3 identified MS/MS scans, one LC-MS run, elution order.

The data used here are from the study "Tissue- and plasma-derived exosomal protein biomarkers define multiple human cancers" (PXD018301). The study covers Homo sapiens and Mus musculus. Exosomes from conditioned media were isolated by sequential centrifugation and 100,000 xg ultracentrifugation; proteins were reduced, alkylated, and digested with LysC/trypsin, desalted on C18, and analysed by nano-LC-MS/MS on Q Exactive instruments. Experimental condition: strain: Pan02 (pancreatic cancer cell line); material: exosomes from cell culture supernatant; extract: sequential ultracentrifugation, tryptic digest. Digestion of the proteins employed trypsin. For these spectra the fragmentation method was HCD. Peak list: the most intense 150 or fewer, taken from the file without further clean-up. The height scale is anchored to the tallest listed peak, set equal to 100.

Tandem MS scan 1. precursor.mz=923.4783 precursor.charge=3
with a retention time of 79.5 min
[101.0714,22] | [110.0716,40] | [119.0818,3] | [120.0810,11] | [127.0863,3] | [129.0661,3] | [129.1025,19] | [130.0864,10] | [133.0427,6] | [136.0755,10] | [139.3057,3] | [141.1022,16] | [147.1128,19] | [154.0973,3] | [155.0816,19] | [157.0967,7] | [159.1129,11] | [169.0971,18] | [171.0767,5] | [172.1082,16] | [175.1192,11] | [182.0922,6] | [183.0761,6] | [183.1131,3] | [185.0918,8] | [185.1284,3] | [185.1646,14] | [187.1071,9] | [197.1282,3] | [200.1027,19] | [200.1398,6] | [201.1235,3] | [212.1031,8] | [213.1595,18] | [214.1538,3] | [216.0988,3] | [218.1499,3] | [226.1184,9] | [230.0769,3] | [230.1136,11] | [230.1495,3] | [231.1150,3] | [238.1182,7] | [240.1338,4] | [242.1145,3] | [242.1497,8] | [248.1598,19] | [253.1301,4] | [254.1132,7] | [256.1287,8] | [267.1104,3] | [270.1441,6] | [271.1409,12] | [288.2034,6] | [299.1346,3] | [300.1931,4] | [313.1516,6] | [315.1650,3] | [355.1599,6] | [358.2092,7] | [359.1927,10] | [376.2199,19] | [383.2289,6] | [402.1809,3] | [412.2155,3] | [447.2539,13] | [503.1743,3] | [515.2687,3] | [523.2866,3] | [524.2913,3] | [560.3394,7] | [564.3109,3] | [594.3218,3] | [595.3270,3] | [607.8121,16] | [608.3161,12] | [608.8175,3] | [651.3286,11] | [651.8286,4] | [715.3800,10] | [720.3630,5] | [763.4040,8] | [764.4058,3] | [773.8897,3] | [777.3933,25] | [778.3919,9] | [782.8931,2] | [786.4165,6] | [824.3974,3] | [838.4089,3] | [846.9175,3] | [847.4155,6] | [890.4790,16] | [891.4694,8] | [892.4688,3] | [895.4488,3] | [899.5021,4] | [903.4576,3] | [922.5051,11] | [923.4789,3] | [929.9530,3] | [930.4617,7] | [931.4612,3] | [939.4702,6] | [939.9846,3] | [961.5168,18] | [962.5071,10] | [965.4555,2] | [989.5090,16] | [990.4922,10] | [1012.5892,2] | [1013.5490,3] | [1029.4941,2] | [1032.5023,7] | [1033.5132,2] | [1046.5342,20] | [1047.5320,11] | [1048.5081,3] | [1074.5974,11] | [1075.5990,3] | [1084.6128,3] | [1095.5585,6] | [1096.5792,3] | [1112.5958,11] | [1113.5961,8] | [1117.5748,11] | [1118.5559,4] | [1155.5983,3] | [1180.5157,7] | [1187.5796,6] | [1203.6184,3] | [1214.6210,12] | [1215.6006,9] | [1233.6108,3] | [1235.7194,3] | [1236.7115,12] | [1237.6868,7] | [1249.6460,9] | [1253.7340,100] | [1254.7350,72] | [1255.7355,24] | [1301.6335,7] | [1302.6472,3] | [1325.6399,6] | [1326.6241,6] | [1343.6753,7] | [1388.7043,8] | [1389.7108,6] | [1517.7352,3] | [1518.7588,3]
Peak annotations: 147.1128 is y1 +K; 248.1598 is y2 +T; 376.2199 is y3 +Q; 447.2539 is y4 +A; 560.3394 is y5 +L; 720.3630 is y6 +C(+57.02); 777.3933 is y7 +G; 890.4790 is y8 +L; 961.5168 is y9 +A; 1074.5974 is y10 +L; 1203.6184 is y11 +E; 1388.7043 is y13 +GQ; 1517.7352 is y14 +E; 200.1027 is b2 +QA; 271.1409 is b3 +A; 1013.5490 is b10; 1112.5958 is b11 +V; 1249.6460 is b12 +H; 846.9175 is b16(2+); 903.4576 is b17(2+) +L; 129.1025 is y1-H2O; 130.0864 is y1-NH3; 230.1495 is y2-H2O; 358.2092 is y3-H2O; 359.1927 is y3-NH3; 182.0922 is b2-H2O; 183.0761 is b2-NH3; 253.1301 is b3-H2O; 254.1132 is b3-NH3; 355.1599 is b4-NH3; 895.4488 is b9-NH3; 1095.5585 is b11-NH3; 773.8897 is b15-NH3(2+); 838.4089 is b16-NH3(2+); 930.4617 is b18-NH3(2+); 1187.5796 is b23-NH3(2+); 1301.6335 is b25-H2O(2+); 101.0714 is a1; 172.1082 is a2; 1084.6128 is a11; 242.1497 is int ALG; 402.1809 is int ALGC(+57.02); 110.0716 is imm. H; 133.0427 is imm. C(cam); 778.3919 is y7 13C; 847.4155 is b16(2+) 13C; 1075.5990 is y10 13C; 1113.5961 is b11 13C; 1389.7108 is y13 13C
Ranking:
1. QAATSPSRLTVHEGQELALGC(+57.02)LAQTK at M+2	confident, 98%
Monoisotopic mass: 2765.4130 Da
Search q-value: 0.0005
Taxon: Mus musculus
Order not fixed by the main ion series: Q1-A2, T4-T10, G14-Q15

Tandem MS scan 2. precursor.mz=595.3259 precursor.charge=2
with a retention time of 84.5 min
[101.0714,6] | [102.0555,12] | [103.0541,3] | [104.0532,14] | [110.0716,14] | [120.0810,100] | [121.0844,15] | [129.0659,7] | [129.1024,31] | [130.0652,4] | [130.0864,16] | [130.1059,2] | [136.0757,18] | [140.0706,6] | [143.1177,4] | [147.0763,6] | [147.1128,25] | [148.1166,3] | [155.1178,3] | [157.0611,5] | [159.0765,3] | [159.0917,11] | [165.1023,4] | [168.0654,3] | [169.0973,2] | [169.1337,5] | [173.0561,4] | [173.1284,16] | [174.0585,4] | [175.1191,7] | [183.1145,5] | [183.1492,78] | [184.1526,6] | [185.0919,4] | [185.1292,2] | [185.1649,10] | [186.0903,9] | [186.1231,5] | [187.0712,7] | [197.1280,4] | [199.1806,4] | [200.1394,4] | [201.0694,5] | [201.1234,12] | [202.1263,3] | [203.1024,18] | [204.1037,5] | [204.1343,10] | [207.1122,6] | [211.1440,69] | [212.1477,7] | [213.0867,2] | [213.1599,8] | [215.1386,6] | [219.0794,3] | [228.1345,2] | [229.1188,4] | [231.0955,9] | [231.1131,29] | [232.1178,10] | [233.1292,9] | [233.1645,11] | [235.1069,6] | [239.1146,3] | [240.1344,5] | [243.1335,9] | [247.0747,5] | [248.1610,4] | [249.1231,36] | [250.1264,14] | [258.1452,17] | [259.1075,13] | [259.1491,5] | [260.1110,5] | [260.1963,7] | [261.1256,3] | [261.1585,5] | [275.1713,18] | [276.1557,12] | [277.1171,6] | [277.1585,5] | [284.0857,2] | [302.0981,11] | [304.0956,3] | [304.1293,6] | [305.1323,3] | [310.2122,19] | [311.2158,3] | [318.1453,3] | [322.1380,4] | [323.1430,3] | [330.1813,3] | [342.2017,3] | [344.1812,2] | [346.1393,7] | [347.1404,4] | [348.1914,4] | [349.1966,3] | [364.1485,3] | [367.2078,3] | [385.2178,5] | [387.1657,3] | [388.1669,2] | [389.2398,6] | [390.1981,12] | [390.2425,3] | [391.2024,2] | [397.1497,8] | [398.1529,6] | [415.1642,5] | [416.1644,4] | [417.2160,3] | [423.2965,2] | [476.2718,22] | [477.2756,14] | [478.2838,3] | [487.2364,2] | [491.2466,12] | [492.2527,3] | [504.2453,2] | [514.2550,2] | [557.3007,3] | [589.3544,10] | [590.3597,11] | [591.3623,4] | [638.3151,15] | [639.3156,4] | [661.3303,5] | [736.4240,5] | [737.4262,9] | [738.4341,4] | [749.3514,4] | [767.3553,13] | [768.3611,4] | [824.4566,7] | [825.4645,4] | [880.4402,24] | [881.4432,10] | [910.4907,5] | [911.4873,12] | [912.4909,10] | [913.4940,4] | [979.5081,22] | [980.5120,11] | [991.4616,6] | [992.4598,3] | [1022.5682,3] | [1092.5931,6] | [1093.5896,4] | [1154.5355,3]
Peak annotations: 147.1128 is y1 +K; 204.1343 is y2 +G; 275.1713 is y3 +A; 390.1981 is y4 +D; 491.2466 is y5 +T; 638.3151 is y6 +F; 767.3553 is y7 +E; 880.4402 is y8 +L; 979.5081 is y9 +V; 1092.5931 is y10 +L; 211.1440 is b2 +PL; 310.2122 is b3 +V; 423.2965 is b4 +L; 129.1024 is y1-H2O; 130.0864 is y1-NH3; 186.1231 is y2-H2O; 258.1452 is y3-NH3; 749.3514 is y7-H2O; 183.1492 is a2; 101.0714 is int AG-CO; 129.0659 is int AG; 159.0765 is int DA-CO; 185.1649 is int LV-CO; 187.0712 is int DA; 213.1599 is int LV; 215.1386 is int LE-CO; 231.1131 is int FT-H2O; 243.1335 is int LE; 249.1231 is int FT; 259.1075 is int EF-H2O; 277.1171 is int EF; 342.2017 is int VLE; 346.1393 is int FTD-H2O; 364.1485 is int FTD; 102.0555 is imm. E; 120.0810 is imm. F; 121.0844 is imm. F 13C; 130.1059 is y1-H2O 13C; 148.1166 is y1 13C; 184.1526 is a2 13C; 212.1477 is b2 13C; 232.1178 is int FT-H2O 13C; 250.1264 is int FT 13C; 259.1491 is y3-NH3 13C; 260.1110 is int EF-H2O 13C; 311.2158 is b3 13C; 391.2024 is y4 13C; 492.2527 is y5 13C; 639.3156 is y6 13C; 768.3611 is y7 13C; 881.4432 is y8 13C; 980.5120 is y9 13C; 1093.5896 is y10 13C
Ranking:
1. PLVLEFTDAGK	confident, 99%
Monoisotopic mass: 1188.6390 Da
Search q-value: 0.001
Order not fixed by the main ion series: none

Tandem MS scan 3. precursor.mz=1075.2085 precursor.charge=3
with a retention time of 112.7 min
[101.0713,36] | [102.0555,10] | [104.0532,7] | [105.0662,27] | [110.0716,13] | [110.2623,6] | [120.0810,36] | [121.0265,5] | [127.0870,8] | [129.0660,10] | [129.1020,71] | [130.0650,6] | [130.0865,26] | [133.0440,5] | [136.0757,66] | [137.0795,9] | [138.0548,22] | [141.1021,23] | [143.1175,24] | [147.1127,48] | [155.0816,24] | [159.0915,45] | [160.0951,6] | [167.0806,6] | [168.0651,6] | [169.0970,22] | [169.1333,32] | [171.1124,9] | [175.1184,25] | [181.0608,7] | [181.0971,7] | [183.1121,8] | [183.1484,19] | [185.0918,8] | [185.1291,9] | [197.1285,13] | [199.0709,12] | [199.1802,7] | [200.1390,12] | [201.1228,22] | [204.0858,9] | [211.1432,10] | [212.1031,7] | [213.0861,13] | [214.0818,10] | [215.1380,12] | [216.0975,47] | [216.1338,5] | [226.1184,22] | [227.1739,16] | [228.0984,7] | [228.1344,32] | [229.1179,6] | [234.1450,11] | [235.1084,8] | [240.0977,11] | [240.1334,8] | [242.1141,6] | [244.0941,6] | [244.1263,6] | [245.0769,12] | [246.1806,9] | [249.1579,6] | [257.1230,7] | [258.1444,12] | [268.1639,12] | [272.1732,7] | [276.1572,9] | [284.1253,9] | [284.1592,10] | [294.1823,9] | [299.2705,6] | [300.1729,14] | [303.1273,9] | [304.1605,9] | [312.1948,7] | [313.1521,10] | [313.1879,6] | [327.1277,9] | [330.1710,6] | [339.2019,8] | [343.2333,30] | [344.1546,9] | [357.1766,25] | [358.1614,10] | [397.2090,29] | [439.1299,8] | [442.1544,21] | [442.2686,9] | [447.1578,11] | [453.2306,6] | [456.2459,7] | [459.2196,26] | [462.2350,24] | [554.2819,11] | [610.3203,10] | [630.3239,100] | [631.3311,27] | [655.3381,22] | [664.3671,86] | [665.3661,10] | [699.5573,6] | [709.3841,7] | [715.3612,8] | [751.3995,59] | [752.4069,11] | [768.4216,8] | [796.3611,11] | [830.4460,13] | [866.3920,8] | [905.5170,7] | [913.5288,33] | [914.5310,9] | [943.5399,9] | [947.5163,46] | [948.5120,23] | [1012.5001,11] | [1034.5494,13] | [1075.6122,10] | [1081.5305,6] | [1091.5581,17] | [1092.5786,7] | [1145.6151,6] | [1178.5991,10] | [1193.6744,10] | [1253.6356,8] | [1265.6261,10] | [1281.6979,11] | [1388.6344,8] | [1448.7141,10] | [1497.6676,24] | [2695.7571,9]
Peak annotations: 147.1127 is y1 +K; 234.1450 is y2 +S; 397.2090 is y3 +Y; 284.1592 is y5(2+) +GL; 664.3671 is y6 +P; 751.3995 is y7 +S; 947.5163 is y9 +PV; 1034.5494 is y10 +S; 1091.5581 is y11 +G; 1178.5991 is y12 +S; 1265.6261 is y13 +S; 330.1710 is b3 +NSK; 459.2196 is b4 +E; 655.3381 is b6 +PV; 768.4216 is b7 +I; 1012.5001 is b9 +ED; 129.1020 is y1-H2O; 130.0865 is y1-NH3; 216.1338 is y2-H2O; 313.1521 is b3-NH3; 554.2819 is b10-H2O(2+); 242.1141 is int GSP; 268.1639 is int PGL; 357.1766 is int NLE; 358.1614 is int IED; 456.2459 is int DILN; 102.0555 is imm. E; 136.0757 is imm. Y; 137.0795 is imm. Y 13C; 665.3661 is y6 13C; 752.4069 is y7 13C; 948.5120 is y9 13C
Ranking:
1. NSKEPVIEDILNLESSSTSSGSPVSPGLYSK at M+2	fairly confident, 95%
2. NSKEPVIEDILN(+0.98)LESSSTSSGSPVSPGLYSK at M+1	doubtful, 5%
Monoisotopic mass: 3220.5987 Da
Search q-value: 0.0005
Taxon: Mus musculus
Order not fixed by the main ion series: N1-K3, P5-V6, E8-D9, I10-T18, P23-V24, G27-L28